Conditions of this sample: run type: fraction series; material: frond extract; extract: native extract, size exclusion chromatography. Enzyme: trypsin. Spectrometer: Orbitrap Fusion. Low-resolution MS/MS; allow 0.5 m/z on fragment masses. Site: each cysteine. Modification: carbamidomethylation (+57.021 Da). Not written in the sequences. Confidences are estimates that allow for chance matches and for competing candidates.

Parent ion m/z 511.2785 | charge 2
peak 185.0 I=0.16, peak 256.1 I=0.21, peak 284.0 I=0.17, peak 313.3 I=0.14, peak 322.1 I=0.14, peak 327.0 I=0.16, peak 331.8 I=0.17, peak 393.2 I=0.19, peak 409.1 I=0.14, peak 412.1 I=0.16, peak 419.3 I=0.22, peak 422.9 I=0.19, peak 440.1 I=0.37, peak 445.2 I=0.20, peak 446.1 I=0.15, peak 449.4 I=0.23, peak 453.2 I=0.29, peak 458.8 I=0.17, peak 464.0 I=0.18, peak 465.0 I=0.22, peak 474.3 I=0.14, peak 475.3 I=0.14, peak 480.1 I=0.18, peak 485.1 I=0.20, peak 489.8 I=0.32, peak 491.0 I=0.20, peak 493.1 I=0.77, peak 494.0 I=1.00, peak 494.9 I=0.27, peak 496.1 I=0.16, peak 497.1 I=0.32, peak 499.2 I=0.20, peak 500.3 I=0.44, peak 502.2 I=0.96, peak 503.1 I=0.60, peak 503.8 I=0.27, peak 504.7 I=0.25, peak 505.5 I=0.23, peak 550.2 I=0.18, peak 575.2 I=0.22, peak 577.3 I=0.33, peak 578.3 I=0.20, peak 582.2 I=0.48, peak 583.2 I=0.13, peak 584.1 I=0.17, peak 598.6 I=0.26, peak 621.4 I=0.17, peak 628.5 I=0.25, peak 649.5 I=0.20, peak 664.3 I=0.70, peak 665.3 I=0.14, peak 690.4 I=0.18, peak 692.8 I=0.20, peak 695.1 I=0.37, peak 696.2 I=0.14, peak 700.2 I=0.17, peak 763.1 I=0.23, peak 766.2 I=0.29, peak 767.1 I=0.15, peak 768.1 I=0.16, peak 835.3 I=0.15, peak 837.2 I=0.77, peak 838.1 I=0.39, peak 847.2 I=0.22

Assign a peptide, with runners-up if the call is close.
ALAALEMFR
Posterior probability: 0.99
Next best: n/a

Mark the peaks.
{"y2+ +FR": 322.1, "y3+ +M": 453.2, "y4+ +E": 582.2, "y5+ +L": 695.1, "y6+ +A": 766.2, "y7+ +A": 837.2, "b2+ +AL": 185.0, "b3+ +A": 256.1, "b4+ +A": 327.0, "b5+ +L": 440.1, "b7+ +EM": 700.2, "b8+ +F": 847.2, "parent-H2O++": 502.2, "y4+ isotope": 583.2, "y5+ isotope": 696.2, "y6+ isotope": 767.1, "y7+ isotope": 838.1}

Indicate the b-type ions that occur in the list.
b2, b3, b4, b5, b7 and b8.